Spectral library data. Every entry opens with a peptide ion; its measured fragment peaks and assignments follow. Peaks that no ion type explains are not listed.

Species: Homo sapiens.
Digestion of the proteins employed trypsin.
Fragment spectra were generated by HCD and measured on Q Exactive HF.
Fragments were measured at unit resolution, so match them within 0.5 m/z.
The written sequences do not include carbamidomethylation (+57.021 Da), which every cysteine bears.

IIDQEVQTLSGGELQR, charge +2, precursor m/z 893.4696
mz:175.1 ab:100 y1
mz:199.2 ab:32 a2
mz:227.2 ab:22 b2
mz:303.2 ab:12 y2
mz:416.3 ab:14 y3
mz:430.3 ab:14 y8++
mz:659.3 ab:18 y6
mz:746.5 ab:52 y7
mz:859.5 ab:25 y8
mz:960.6 ab:37 y9
mz:1070.6 ab:16 y10-H2O
mz:1088.6 ab:56 y10
mz:1187.7 ab:31 y11
mz:1316.7 ab:15 y12
Match confidence: high

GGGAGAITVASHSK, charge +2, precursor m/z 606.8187
mz:129.1 ab:87 y1-H2O
mz:147.2 ab:31 y1
mz:172.1 ab:52 b3
mz:215.1 ab:37 a4
mz:225.2 ab:24 b4-H2O
mz:300.2 ab:22 b5
mz:343.2 ab:39 a6
mz:353.2 ab:57 b6-H2O
mz:371.3 ab:72 y3
mz:441.3 ab:20 y4-NH3
mz:458.2 ab:43 y4
mz:529.3 ab:50 y5
mz:628.4 ab:36 y6
mz:711.4 ab:18 y7-H2O
mz:729.4 ab:100 y7
mz:730.3 ab:24 y7 13C
mz:842.6 ab:72 y8
mz:913.6 ab:28 y9
mz:970.6 ab:48 y10
Match confidence: high